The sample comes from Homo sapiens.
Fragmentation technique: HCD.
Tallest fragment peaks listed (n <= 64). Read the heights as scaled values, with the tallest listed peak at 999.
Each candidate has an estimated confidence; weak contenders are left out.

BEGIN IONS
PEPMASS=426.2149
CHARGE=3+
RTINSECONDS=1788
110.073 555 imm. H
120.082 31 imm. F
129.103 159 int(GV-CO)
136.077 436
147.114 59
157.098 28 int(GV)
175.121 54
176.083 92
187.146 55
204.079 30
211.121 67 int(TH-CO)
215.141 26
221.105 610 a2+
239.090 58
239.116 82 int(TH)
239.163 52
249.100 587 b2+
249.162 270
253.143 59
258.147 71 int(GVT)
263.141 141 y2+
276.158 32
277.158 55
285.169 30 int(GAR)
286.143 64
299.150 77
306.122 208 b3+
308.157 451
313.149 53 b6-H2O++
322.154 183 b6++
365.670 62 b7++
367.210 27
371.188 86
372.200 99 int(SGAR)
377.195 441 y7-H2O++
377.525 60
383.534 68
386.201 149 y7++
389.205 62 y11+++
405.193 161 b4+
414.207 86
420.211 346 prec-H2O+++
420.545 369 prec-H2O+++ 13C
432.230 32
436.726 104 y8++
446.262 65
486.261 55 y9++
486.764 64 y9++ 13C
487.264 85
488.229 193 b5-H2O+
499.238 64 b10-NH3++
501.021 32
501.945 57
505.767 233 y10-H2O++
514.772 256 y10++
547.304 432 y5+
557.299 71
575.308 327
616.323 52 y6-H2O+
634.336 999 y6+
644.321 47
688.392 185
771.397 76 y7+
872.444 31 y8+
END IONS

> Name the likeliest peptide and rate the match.
#1 (pyro)-QHGVTHSGARPF, probability 0.99